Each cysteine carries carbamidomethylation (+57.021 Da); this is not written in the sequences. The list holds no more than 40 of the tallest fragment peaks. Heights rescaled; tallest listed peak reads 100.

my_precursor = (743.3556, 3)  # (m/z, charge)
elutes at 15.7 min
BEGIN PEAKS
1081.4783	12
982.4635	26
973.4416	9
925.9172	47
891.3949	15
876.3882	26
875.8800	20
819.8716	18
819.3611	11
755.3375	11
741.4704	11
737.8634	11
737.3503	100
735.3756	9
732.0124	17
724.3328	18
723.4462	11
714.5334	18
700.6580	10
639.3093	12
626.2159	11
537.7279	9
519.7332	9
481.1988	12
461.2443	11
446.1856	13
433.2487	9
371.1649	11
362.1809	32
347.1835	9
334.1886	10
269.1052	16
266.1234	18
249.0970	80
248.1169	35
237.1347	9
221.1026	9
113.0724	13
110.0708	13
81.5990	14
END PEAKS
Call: QHIVLNNQQDFHDDVSYR
P(correct): 0.90
Runners-up: none
Molecular formula: C96H142N30O32; Precursor mass error: +1.9 ppm; Bond coverage: 7 of 17; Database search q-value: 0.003; Observed mass: 2227.045 Da
Identified fragments: 110.07 [immonium H]; 248.12 [b2-H2O]; 249.10 [b2-NH3]; 266.12 [b2]; 362.18 [b3-NH3]; 371.16 [int(NQQ)]; 461.24 [b4-NH3]; 519.73 [y8++]; 639.31 [y5]; 737.35 [precursor-H2O+++]; 737.86 [b12++]; 819.36 [y13++]; 875.88 [y14++]; 876.39 [y14++ M+1]; 891.39 [y7]; 973.44 [y16-NH3++]

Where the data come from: The peptides come from proteins digested with trypsin. Precursor fragmentation: CID.